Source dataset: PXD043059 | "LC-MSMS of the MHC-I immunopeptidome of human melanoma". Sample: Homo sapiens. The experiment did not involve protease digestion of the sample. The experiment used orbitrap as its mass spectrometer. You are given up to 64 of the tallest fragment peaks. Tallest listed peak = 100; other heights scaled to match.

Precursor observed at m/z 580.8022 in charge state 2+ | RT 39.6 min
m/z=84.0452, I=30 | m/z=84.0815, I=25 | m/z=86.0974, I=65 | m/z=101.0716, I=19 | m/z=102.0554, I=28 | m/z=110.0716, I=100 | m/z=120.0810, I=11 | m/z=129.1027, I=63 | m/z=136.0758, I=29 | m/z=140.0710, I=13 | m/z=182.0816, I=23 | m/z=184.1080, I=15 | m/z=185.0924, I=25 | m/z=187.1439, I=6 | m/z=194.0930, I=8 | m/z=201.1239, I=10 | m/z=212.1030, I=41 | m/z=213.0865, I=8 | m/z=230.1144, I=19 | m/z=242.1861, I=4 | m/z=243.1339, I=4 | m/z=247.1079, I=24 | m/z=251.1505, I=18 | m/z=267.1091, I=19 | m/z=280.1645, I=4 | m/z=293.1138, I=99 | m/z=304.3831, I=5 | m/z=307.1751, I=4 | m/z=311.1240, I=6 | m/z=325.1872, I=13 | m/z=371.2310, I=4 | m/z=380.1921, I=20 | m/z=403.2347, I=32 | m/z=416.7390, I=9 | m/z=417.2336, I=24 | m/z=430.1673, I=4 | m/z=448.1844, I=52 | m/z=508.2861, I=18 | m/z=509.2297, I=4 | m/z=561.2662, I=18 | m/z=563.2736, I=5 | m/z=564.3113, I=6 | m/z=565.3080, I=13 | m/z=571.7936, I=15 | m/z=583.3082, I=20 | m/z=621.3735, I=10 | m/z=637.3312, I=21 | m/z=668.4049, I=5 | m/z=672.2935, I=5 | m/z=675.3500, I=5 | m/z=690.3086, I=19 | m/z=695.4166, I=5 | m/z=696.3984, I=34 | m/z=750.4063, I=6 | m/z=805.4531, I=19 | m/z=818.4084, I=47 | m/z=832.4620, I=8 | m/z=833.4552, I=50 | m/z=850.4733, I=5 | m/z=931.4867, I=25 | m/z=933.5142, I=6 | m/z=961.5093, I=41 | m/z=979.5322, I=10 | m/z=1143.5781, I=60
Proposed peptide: QTIKEIHEY (confident)
Modifications: none; Elemental formula: C52H81N13O17; Theoretical neutral mass: 1159.5873 Da; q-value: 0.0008; Protein: Ubiquitin carboxyl-terminal hydrolase 32 (USP32, Q8NFA0); Measured neutral mass: 1159.590 Da
Interpreted peaks:
- imm(E-H2O), 84.0452
- imm(K-NH3), 84.0815
- imm(L/I), 86.0974
- a1, 101.0716
- imm(E), 102.0554
- imm(H), 110.0716
- imm(Y), 136.0758
- y1, 182.0816
- b2-H2O, 212.1030
- b2-NH3, 213.0865
- b2, 230.1144
- internal IK, 242.1861
- internal EI, 243.1339
- internal IH, 251.1505
- internal HE, 267.1091
- y2-H2O, 293.1138
- y2, 311.1240
- b3-H2O, 325.1872
- internal IKE, 371.2310
- internal EIH, 380.1921
- b7-H2O^2+, 416.7390
- b7-NH3^2+, 417.2336
- y3-H2O, 430.1673
- y3, 448.1844
- internal KEIH, 508.2861
- y4, 561.2662
- precursor-H2O^2+, 571.7936
- b5-NH3, 583.3082
- y5-H2O, 672.2935
- y5, 690.3086
- b6-H2O, 695.4166
- b6-NH3, 696.3984
- y6, 818.4084
- b7-H2O, 832.4620
- b7-NH3, 833.4552
- b7, 850.4733
- y7, 931.4867
- b8-H2O, 961.5093
- b8, 979.5322